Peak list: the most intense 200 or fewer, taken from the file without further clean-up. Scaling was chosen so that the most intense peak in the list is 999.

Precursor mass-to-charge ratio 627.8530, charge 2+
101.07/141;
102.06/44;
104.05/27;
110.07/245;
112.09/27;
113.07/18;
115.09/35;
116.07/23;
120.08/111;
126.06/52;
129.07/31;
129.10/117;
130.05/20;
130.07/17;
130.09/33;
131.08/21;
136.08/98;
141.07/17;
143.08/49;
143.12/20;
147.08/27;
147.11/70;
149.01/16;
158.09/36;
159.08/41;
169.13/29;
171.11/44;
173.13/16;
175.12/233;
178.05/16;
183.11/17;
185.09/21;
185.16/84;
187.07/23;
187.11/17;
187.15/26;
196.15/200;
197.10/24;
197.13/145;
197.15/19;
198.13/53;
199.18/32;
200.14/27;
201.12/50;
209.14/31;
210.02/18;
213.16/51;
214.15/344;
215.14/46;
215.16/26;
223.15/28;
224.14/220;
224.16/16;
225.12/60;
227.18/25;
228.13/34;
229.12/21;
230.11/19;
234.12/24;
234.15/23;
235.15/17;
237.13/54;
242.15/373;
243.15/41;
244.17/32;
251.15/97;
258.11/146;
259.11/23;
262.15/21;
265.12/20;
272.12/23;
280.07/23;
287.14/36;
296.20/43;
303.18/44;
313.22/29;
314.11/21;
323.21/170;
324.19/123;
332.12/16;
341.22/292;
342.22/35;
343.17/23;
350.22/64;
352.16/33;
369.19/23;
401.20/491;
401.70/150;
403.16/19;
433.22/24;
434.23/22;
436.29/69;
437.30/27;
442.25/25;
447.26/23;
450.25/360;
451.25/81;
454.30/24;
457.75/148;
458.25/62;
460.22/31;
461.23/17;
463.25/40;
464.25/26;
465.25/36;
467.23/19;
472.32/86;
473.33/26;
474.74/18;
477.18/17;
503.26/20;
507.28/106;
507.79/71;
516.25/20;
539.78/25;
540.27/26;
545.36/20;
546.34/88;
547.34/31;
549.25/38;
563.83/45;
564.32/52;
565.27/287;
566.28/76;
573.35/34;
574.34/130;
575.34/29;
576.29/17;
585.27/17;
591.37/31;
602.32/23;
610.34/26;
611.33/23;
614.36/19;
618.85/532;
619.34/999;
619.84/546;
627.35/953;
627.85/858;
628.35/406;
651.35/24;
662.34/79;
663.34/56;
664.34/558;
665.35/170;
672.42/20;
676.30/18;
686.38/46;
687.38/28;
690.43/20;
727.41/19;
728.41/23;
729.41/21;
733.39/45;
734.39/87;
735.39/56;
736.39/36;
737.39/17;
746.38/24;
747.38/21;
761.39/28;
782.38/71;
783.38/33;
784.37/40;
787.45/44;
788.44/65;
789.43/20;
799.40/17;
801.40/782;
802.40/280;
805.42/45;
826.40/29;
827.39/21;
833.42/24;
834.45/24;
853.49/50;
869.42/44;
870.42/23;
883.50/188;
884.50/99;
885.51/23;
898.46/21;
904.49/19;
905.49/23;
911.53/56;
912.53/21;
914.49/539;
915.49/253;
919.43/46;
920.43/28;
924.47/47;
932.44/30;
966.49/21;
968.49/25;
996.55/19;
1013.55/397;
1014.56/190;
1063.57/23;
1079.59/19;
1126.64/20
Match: QLVLHVDFQR, almost certain
Theoretical neutral mass: 1253.6881 Da; Precursor error: +2.7 ppm; Bonds covered: 9 of 9; Precursor neutral mass: 1253.691 Da; Stretches of unproven order: none
Ion assignments: 101.07 = a1+; 110.07 = immonium H; 112.09 = immonium R-NH3; 120.08 = immonium F; 158.09 = y1-NH3+; 175.12 = y1+; 185.16 = internal LV-CO; 209.14 = internal HV-CO; 213.16 = internal LV; 214.15 = a2+; 215.16 = a2+ 13C; 223.15 = internal LH-CO; 224.14 = b2-H2O+; 225.12 = b2-NH3+; 237.13 = internal HV; 242.15 = b2+; 243.15 = b2+ 13C; 251.15 = internal LH; 303.18 = y2+; 313.22 = a3+; 323.21 = b3-H2O+; 324.19 = b3-NH3+; 341.22 = b3+; 342.22 = b3+ 13C; 350.22 = internal VLH; 352.16 = internal HVD; 401.20 = y6++; 401.70 = y6++ 13C; 433.22 = y3-NH3+; 436.29 = b4-H2O+; 437.30 = b4-H2O+ 13C; 450.25 = y3+; 451.25 = y3+ 13C; 454.30 = b4+; 457.75 = y7++; 458.25 = y7++ 13C; 465.25 = internal LHVD; 507.28 = y8++; 507.79 = y8++ 13C; 563.83 = y9++; 564.32 = y9++ 13C; 565.27 = y4+; 566.28 = y4+ 13C; 573.35 = b5-H2O+; 574.34 = b5-NH3+; 575.34 = b5-NH3+ 13C; 591.37 = b5+; 618.85 = prec-H2O++; 619.34 = prec-NH3++; 619.84 = prec-NH3++ 13C; 627.85 = prec++; 628.35 = prec++ 13C; 664.34 = y5+; 665.35 = y5+ 13C; 672.42 = b6-H2O+; 690.43 = b6+; 784.37 = y6-NH3+; 787.45 = b7-H2O+; 801.40 = y6+; 802.40 = y6+ 13C; 914.49 = y7+; 915.49 = y7+ 13C; 1013.55 = y8+; 1014.56 = y8+ 13C; 1126.64 = y9+

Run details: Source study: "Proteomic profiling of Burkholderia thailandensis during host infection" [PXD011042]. The study covers Homo sapiens and Burkholderia thailandensis. Experimental condition: extract: total lysate (input); fraction: gel band 10. The enzyme used for digestion was trypsin. Data acquired on Q Exactive.